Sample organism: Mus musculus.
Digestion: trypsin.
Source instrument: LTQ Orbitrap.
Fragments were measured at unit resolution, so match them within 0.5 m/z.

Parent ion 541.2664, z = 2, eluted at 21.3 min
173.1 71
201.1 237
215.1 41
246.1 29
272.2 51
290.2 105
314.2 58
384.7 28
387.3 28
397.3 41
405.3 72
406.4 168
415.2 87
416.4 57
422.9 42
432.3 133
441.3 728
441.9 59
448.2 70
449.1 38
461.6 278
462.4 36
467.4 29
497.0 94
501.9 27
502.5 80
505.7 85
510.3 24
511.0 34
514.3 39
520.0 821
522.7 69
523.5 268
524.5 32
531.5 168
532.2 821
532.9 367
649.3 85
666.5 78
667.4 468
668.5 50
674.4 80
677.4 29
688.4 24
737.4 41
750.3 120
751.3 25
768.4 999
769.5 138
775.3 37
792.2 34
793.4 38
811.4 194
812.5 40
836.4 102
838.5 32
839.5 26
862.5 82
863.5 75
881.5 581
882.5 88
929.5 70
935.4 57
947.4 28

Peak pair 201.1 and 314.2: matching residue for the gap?
With a residue mass of 113.1, leucine or isoleucine (L/I) matches the gap of 113.1.

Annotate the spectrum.
y2+ +HK(+6): 290.2
y3+ +D: 405.3
y5+ +FD: 667.4
y6+ +T: 768.4
y6++: 384.7
y7+ +I: 881.5
y7++: 441.3
y8++ +E: 505.7
b2+ +AE: 201.1
b3+ +I: 314.2
b4+ +T: 415.2
b6+ +FD: 677.4
b8+ +DH: 929.5
y2-H2O+: 272.2
y6-H2O+: 750.3
y7-H2O++: 432.3
y8-H2O++: 497.0
b4-H2O+: 397.3
a2+: 173.1
y5-H2O+ or a6+: 649.3
precursor-H2O++: 532.2
y5+ 13C: 668.5
y6+ 13C: 769.5
y7+ 13C: 882.5

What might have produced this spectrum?
1. AEITFDDHK(+6): 99%

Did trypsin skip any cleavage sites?
No site was missed.

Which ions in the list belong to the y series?
y2, y3, y5, y6, y7 and y8.